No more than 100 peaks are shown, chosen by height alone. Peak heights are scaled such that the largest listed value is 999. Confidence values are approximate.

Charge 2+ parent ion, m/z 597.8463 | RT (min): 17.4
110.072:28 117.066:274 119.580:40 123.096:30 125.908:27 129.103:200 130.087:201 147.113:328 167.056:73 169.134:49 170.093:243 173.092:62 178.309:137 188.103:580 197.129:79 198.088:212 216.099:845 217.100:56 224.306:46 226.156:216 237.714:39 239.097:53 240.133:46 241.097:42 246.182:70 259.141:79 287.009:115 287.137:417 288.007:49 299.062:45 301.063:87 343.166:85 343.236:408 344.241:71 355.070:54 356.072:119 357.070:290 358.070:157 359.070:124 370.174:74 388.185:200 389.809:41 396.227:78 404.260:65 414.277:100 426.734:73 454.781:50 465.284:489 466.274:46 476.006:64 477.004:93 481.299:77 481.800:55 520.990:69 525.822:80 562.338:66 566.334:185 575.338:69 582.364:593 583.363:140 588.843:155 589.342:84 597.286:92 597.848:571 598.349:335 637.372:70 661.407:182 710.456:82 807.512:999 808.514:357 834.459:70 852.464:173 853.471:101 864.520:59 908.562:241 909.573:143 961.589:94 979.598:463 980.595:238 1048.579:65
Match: [+57.0215]-SAATPKPAAPVK, probability 0.80
Neutral mass: 1193.678 Da
What each peak is: 147.113: y1 | 246.182: y2 | 343.236: y3 | 414.277: y4 | 582.364: y6 | 710.456: y7 | 807.512: y8 | 404.260: y8²⁺ | 908.562: y9 | 454.781: y9²⁺ | 979.598: y10 | 525.822: y11²⁺ | 216.099: b2 | 287.137: b3 | 388.185: b4 | 852.464: b9 | 426.734: b9²⁺ | 1048.579: b11 | 129.103: y1-H2O | 130.087: y1-NH3 | 961.589: y10-H2O | 481.299: y10-H2O²⁺ | 198.088: b2-H2O | 370.174: b4-H2O | 834.459: b9-H2O | 117.066: a1 | 188.103: a2 | 259.141: a3 | 588.843: parent-H2O²⁺ | 597.848: parent²⁺ | 169.134: int PV-CO | 173.092: int AT | 197.129: int PV | 226.156: int PK | 240.133: int PAA | 465.284: int PKPAA | 562.338: int PKPAAP | 217.100: b2 iso1 | 344.241: y3 iso1 | 481.800: y10-H2O²⁺ iso1 | 583.363: y6 iso1 | 589.342: parent-H2O²⁺ iso1 | 598.349: parent²⁺ iso1 | 808.514: y8 iso1 | 853.471: b9 iso1 | 909.573: y9 iso1 | 980.595: y10 iso1

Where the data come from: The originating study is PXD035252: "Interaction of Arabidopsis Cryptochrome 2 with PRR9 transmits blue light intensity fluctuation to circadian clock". Organism: Arabidopsis thaliana. Sample details: genotype: PRR9:PRR9-GFP transgenic; material: seedlings; treatment: blue light 40 µmol m-2 s-1; time: 5 h blue light from ZT0 (ZT5); medium: MS medium with 3% sucrose; extract: GFP-Trap immunoprecipitation of PRR9-GFP, on-bead trypsin digest. Digest: trypsin. Mass spectrometer: Orbitrap Fusion Lumos. Fragmentation method: HCD.